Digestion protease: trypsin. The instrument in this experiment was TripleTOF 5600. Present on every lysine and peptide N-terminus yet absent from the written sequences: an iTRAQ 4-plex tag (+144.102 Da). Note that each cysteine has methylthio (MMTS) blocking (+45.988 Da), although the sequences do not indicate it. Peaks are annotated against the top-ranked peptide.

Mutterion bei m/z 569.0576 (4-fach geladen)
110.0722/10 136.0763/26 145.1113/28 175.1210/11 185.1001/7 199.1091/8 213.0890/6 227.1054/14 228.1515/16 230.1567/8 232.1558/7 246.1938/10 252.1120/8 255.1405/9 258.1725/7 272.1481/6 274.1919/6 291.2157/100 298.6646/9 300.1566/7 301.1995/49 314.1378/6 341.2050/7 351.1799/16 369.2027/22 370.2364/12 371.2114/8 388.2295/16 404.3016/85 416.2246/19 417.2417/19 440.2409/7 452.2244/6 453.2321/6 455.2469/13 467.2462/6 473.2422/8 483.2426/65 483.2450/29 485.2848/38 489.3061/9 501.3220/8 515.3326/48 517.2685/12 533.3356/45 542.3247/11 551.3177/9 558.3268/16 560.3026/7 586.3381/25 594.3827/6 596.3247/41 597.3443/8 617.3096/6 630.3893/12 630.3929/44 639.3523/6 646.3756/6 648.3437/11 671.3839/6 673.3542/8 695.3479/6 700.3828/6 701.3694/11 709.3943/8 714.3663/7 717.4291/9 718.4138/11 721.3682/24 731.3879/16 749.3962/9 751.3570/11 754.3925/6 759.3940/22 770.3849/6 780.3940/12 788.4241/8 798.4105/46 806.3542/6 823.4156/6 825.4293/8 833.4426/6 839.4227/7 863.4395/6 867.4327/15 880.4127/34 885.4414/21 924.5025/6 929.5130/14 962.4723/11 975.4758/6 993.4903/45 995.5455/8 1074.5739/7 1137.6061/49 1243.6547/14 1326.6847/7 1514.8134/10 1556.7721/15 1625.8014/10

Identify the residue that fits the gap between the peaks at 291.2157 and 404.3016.
The residue matching the gap of 113.0859 is leucine or isoleucine (L/I), residue mass 113.0841.

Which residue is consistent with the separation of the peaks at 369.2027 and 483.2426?
The step is 114.0399; asparagine (N) has residue mass 114.0429 and matches it.

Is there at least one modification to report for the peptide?
No, none to report.

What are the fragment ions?
* 291.2157 = y1
* 404.3016 = y2
* 533.3356 = y3
* 630.3929 = y4
* 717.4291 = y5
* 929.5130 = y7
* 709.3943 = y10(2+)
* 1514.8134 = y11
* 369.2027 = b2
* 185.1001 = b2(2+)
* 483.2426 = b3
* 596.3247 = b4
* 298.6646 = b4(2+)
* 759.3940 = b5
* 1243.6547 = b8
* 1556.7721 = b11
* 274.1919 = y1-NH3
* 515.3326 = y3-H2O
* 258.1725 = y3-H2O(2+)
* 700.3828 = y10-H2O(2+)
* 749.3962 = y11-NH3(2+)
* 839.4227 = b6-NH3
* 1326.6847 = b9-H2O
* 770.3849 = b11-NH3(2+)
* 1625.8014 = b12-H2O
* 341.2050 = a2
* 455.2469 = a3
* 199.1091 = internal TP
* 388.2295 = internal KD
* 485.2848 = internal PKD
* 648.3437 = internal YPKD
* 798.4105 = internal PKDTPD
* 110.0722 = imm(H)
* 136.0763 = imm(Y)

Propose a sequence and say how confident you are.
SHNLYPKDTPDSPEIK
Posterior probability: 0.99